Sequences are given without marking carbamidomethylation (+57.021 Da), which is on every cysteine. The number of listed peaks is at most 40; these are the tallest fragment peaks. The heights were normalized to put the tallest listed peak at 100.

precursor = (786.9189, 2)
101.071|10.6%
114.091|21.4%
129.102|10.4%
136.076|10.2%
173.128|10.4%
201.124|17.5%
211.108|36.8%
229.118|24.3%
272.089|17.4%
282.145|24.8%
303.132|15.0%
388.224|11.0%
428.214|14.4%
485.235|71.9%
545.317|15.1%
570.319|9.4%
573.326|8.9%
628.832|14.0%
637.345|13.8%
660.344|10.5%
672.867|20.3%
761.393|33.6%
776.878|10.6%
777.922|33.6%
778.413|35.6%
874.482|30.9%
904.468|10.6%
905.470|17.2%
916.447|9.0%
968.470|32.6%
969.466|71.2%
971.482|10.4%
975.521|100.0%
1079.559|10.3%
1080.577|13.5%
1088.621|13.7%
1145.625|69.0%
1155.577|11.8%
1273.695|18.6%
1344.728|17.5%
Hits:
* [Acetyl]-VSAQGITLTDNQRK (0.99)
Modified residues: acetylation on the N-terminus
Formula: C65H113N21O24
Explained intensity: 71%
Residues the ladder does not order: V1-S2, N11-K14
Interpreted peaks: 545.32 [y4]; 660.34 [y5]; 761.39 [y6]; 874.48 [y7]; 975.52 [y8]; 1088.62 [y9]; 1145.63 [y10]; 573.33 [y10^2+]; 1273.70 [y11]; 637.35 [y11^2+]; 1344.73 [y12]; 672.87 [y12^2+]; 229.12 [b2]; 428.21 [b4]; 485.24 [b5]; 129.10 [y1-18]; 628.83 [y11-17^2+]; 211.11 [b2-18]; 282.15 [b3-18]; 114.09 [a1]; 201.12 [a2]; 777.92 [parent-18^2+]; 778.41 [parent-17^2+]; 101.07 [immonium Q]

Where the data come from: The sample analysed here came from Homo sapiens. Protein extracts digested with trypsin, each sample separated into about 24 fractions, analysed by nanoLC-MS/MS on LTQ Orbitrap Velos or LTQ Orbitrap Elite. Peptides were generated by digestion with trypsin. The experiment used HCD for fragmentation.